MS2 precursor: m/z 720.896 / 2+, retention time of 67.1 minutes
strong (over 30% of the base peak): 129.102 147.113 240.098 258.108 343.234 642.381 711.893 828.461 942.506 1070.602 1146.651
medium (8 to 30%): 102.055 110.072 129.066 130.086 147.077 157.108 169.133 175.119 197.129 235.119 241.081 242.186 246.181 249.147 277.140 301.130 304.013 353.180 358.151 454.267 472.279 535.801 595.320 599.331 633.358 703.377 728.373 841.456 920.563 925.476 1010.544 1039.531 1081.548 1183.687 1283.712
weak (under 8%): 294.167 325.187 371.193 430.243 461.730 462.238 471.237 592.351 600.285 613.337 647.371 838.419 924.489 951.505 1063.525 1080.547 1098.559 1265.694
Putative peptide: EQLKNWGIEPVK
Estimated confidence: 99%
Lower-ranked matches: nothing close
Chemical formula: C66H105N17O19; Share of listed intensity explained: 73%; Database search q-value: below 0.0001
Peaks accounted for: 102.055 is a1 | 129.102 is y1-H2O | 130.086 is y1-NH3 | 147.113 is y1 | 169.133 is internal PV-CO | 197.129 is internal PV | 240.098 is b2-H2O | 241.081 is b2-NH3 | 242.186 is internal LK | 246.181 is y2 | 258.108 is b2 | 301.130 is internal NW | 343.234 is y3 | 353.180 is b3-H2O | 358.151 is internal NWG | 371.193 is b3 | 454.267 is y4-H2O | 471.237 is internal NWGI | 472.279 is y4 | 535.801 is y9^2+ | 592.351 is y10^2+ | 595.320 is b5-H2O | 613.337 is b5 | 642.381 is y6 | 647.371 is y11-H2O^2+ | 711.893 is parent-H2O^2+ | 828.461 is y7 | 838.419 is b7-H2O | 924.489 is y8-H2O | 925.476 is y8-NH3 | 942.506 is y8 | 951.505 is b8-H2O | 1070.602 is y9 | 1080.547 is b9-H2O | 1098.559 is b9 | 1183.687 is y10

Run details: Species sampled: Helicobacter cinaedi CCUG 18818 = ATCC BAA-847. Conditions of this sample: strain: ATCC BAA-847. Proteins were proteolysed with trypsin. MS/MS acquired on Q Exactive HF.